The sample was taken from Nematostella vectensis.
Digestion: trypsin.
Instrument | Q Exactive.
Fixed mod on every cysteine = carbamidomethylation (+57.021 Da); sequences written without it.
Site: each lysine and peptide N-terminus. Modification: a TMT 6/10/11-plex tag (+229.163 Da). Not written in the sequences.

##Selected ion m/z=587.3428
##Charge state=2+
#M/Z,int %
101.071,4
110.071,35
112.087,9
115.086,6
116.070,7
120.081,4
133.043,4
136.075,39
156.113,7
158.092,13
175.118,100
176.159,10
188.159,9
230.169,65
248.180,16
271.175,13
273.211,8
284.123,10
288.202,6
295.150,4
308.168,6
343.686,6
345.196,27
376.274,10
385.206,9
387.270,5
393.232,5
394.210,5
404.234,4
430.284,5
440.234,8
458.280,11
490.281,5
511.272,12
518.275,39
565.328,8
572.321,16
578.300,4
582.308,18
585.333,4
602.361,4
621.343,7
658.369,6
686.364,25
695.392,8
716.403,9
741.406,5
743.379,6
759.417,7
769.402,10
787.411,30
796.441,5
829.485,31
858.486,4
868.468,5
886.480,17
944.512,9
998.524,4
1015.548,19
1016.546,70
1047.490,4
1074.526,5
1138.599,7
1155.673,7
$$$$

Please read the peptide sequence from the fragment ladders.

Precursor at m/z 587.3428 and 2+, hence neutral mass 1172.671 Da.

y series, reading in from the C-terminus, initial value water plus a proton (19.018):
y1 175.118: +156.100 = R
y2 288.202: +113.084 = L/I
y3 387.270: +99.068 = V
y5 602.361: +215.091 = a gap that may be N + T, or Q + S (this step gives no order)
y6 716.403: +114.042 = N
y7 829.485: +113.082 = L/I
Between the last y ion and the whole peptide (MH+): 344.19 = D with the terminal +229.16

b series from the N-terminal end, starting value H+ (1.007):
b1 345.196: +344.189 = D with the terminal +229.16
b2 458.280: +113.084 = L/I
b3 572.321: +114.041 = N
b4 686.364: +114.043 = N
b5 787.411: +101.047 = T
b6 886.480: +99.069 = V
What is left from the last b ion to MH+ less water: 269.19 = a gap that may be L/I + R (this step gives no order)

We match the spectrum to DINNTVLR, calculated mass 1172.672 Da. Telling L from I takes more than these masses.

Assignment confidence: confident, 99%
Peak identities: 175.118 y1 | 288.202 y2 | 387.270 y3 | 602.361 y5 | 716.403 y6 | 829.485 y7 | 345.196 b1 | 458.280 b2 | 572.321 b3 | 686.364 b4 | 787.411 b5 | 886.480 b6 | 158.092 y1-NH3 | 271.175 y2-NH3 | 585.333 y5-NH3 | 769.402 b5-H2O | 868.468 b6-H2O | 430.284 a2 | 658.369 a4 | 759.417 a5 | 858.486 a6 | 112.087 immonium R-NH3 | 230.169 tag ion